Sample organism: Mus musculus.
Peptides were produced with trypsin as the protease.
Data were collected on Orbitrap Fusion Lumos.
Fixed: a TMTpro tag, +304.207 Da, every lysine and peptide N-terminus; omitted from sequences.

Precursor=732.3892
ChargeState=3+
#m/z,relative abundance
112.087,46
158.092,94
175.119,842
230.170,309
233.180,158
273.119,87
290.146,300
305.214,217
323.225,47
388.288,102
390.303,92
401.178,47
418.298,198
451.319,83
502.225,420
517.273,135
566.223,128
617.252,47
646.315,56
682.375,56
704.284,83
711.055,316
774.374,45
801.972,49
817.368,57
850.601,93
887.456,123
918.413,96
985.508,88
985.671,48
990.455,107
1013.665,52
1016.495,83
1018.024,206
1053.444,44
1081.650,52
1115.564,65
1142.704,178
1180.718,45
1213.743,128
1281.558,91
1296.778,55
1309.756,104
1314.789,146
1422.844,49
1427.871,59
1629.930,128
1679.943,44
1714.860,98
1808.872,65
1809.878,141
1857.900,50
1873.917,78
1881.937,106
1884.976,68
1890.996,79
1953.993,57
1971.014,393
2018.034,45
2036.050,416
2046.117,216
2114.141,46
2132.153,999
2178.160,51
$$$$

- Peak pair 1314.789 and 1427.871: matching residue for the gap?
  Taking the difference yields 113.082, in agreement with leucine or isoleucine (L/I), residue mass 113.084.

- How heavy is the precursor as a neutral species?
  From (m/z − 1.00728) × 3 we get 2194.146 Da.

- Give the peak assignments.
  {"imm R-NH3": 112.087, "y1-NH3": 158.092, "y1": 175.119, "y2-NH3": 273.119, "y2": 290.146, "tag ion": 305.214, "a1": 390.303, "y3-H2O": 401.178, "b1": 418.298, "y4-CH4SO": 502.225, "y4": 566.223, "y5-CH4SO": 617.252, "y6-CH4SO": 704.284, "prec-CH4SO^3": 711.055, "y7-CH4SO": 817.368, "b2": 850.601, "y8-CH4SO": 918.413, "a3": 985.671, "b3": 1013.665, "y9": 1053.444, "b4": 1142.704, "b5": 1213.743, "y11-CH4SO": 1281.558, "b6-H2O": 1296.778, "b6": 1314.789, "b7": 1427.871, "b9": 1629.930}

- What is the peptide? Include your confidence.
  LKYEATISDM[+15.9949]EDR - confident, 99%

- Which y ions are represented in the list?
  y1, y2, y4 and y9.